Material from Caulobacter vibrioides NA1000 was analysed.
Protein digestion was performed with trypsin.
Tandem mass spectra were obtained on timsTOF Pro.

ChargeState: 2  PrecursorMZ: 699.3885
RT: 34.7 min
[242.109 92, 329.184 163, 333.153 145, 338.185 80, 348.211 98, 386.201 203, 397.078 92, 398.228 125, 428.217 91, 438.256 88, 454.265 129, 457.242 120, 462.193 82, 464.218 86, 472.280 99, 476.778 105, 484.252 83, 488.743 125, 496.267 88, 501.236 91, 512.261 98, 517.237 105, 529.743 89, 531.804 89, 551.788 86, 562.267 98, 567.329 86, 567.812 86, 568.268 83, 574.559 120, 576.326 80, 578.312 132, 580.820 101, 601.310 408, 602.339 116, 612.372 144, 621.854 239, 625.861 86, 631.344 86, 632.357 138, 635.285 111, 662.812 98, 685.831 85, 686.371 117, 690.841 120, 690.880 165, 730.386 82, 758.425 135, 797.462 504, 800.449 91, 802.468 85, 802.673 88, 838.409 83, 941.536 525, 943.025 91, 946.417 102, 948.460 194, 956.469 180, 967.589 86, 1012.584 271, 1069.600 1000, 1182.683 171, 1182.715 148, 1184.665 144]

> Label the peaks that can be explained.
601.310 y6
941.536 y9 +ALR
1012.584 y10 +A
1069.600 y11 +G
1182.683 y12 +L
329.184 b3 +SQL
386.201 b4 +G
457.242 b5 +A
797.462 b8 +ALR
576.326 b12++
625.861 b13++ +V
567.329 b12-H2O++
567.812 b12-NH3++
690.880 precursor-NH3++
454.265 PGLSV internal

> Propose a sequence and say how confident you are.
SQLGAALRPGLSVE
Assignment confidence: 0.99